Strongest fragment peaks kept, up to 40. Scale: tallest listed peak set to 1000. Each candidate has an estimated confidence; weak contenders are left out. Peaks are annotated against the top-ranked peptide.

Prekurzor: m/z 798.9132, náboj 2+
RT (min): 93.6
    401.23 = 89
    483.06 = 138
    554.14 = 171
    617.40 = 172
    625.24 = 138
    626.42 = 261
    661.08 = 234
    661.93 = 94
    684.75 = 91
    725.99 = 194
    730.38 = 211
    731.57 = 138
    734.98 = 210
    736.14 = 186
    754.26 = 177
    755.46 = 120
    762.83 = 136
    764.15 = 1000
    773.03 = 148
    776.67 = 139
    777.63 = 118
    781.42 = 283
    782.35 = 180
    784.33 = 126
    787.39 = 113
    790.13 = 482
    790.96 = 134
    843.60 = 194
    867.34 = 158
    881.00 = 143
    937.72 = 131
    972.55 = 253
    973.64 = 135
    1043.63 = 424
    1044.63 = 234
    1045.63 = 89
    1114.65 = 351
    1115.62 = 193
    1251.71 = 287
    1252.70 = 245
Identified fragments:
- 401.23: y3
- 617.40: y5
- 730.38: y6
- 843.60: y7
- 972.55: y8
- 1043.63: y9
- 1114.65: y10
- 1251.71: y11
- 626.42: y11++
- 483.06: b3
- 554.14: b4
- 625.24: b5
- 754.26: b6
- 867.34: b7
- 790.13: precursor-H2O++
- 973.64: y8 iso1
- 1044.63: y9 iso1
- 1115.62: y10 iso1
- 1252.70: y11 iso1
Peptide: (+57.02)-C(+57.02)QHAAEIITDLLR
Reliability: 0.70
Close rivals: none close
Measured neutral mass: 1595.812 Da

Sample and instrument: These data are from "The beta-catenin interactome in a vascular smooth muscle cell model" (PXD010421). Sample organism: Rattus norvegicus. Peptides were produced with trypsin as the protease. Acquisition: CID on LTQ Orbitrap Elite. MS2 resolution: low (0.5 m/z tolerance).